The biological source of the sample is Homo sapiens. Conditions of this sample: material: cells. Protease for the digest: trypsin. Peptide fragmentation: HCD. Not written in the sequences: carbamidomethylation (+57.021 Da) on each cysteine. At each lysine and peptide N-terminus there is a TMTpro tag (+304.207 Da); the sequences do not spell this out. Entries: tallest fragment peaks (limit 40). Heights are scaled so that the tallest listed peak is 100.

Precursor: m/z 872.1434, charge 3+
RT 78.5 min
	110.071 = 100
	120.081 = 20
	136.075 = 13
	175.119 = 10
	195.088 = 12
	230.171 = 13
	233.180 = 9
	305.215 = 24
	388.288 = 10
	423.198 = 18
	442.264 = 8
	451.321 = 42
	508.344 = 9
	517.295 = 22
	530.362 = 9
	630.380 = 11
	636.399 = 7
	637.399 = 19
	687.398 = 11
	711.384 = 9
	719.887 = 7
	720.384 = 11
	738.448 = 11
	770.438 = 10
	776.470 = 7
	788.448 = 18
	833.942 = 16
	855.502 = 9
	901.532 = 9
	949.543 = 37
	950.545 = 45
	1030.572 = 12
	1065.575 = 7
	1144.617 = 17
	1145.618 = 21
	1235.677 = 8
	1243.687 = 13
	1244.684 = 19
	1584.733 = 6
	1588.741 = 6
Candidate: PDLGTLENVHGLDPNTWK, confident, 99%
PTMs: only the fixed ones | Monoisotopic mass: 2613.4048 Da | Precursor mass error: +1.4 ppm | Matched intensity: 64% | Bond coverage: 12 of 17 | Protein match: Phosphatidylinositol transfer protein beta isoform (PITPNB, P48739) | Residues: 117-134 | Measured neutral mass: 2613.408 Da
Peak labels:
110.071: immonium H
195.088: int(HG)
305.215: whole tag
423.198: int(HGLD)
451.321: y1
517.295: b2
630.380: b3
637.399: y2
687.398: b4
738.448: y3
770.438: b5-H2O
788.448: b5
901.532: b6
949.543: y5
1030.572: b7
1144.617: b8
1145.618: b8 iso1
1243.687: b9
1244.684: b9 iso1